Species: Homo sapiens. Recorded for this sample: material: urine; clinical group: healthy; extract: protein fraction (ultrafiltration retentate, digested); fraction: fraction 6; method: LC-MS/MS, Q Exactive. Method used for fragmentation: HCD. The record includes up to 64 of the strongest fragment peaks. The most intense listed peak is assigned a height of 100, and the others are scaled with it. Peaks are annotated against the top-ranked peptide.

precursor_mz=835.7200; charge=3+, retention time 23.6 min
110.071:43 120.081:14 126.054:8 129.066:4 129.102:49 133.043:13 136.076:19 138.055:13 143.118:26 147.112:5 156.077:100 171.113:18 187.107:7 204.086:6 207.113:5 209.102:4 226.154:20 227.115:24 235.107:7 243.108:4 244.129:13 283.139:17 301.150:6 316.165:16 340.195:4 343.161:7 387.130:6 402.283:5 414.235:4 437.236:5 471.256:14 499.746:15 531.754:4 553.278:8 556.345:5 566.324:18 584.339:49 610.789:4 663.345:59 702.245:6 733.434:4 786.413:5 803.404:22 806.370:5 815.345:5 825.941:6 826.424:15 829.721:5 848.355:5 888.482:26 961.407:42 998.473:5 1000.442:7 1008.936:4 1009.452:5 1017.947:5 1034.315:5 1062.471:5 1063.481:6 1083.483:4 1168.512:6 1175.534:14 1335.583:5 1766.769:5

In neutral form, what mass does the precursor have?
2504.138 Da, calculated as (m/z − 1.00728) × 3.

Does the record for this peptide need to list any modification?
Yes, it has carbamidomethylation on C9 and carbamidomethylation on C15.

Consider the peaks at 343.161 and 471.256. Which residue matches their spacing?
For a gap of 128.095, the match is lysine (K), with residue mass 128.095.

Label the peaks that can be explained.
{"156.077": "y1+ +H", "227.115": "y2+ +A", "340.195": "y3+ +I", "663.345": "y6+ +PPE", "888.482": "y8+ +PK", "553.278": "y10++ +GC[Carbamidomethyl]", "610.789": "y11++ +D", "1335.583": "y12+ +D", "848.355": "y15++ +C[Carbamidomethyl]EA", "961.407": "y17++ +PE", "1017.947": "y18++ +L", "171.113": "b2+ +AV", "343.161": "b4+ +GD", "471.256": "b5+ +K", "584.339": "b6+ +L", "1083.483": "b20++", "1175.534": "b22++ +IA", "209.102": "y2-H2O+", "1008.936": "y18-H2O++", "566.324": "b6-H2O+", "143.118": "a2+", "556.345": "a6+", "829.721": "precursor-H2O+++", "226.154": "int PK", "244.129": "int DK", "301.150": "int GDK", "387.130": "int PEC[Carbamidomethyl]", "414.235": "int GDKL", "437.236": "int PPEI", "110.071": "H immonium", "133.043": "C(cam) immonium"}

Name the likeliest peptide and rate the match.
AVGDKLPEC[Carbamidomethyl]EADDGC[Carbamidomethyl]PKPPEIAH
How sure: 99%